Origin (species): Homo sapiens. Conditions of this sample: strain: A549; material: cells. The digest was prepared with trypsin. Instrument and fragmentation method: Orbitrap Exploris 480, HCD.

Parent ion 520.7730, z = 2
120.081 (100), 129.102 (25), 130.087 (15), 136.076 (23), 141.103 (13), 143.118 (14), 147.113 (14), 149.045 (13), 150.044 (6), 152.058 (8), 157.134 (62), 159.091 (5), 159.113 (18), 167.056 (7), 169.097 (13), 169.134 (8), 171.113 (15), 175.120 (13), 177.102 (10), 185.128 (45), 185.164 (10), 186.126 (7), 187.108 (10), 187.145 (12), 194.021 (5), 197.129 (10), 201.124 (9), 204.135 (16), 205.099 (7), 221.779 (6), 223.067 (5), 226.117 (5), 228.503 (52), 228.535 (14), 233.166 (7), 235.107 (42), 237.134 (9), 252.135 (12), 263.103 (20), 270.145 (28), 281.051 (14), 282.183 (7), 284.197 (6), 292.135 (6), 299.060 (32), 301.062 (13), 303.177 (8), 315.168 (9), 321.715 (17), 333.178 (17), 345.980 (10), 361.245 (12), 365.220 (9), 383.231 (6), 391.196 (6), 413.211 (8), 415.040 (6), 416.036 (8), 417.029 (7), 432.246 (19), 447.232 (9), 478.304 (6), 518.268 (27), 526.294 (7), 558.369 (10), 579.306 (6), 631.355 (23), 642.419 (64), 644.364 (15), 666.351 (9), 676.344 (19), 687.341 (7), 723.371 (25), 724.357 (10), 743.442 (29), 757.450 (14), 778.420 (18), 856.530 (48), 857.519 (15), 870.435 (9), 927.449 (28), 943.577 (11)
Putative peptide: IGFGSFVE[Carbamidomethyl]K
Reliability: 0.60
Other candidates: IGFGSFVEK[Carbamidomethyl], probability 0.10
Too few site-determining ions to place the modification firmly.
Precursor neutral mass: 1039.531 Da
Peaks accounted for (top candidate): imm F (120.081), y1-H2O (129.102), y1-NH3 (130.087), a2 (143.118), y1 (147.113), b2 (171.113), y2-H2O (315.168), y2 (333.178), internal GSFV (391.196), y3 (432.246), y5 (666.351), y6 (723.371), y7 (870.435), y8 (927.449)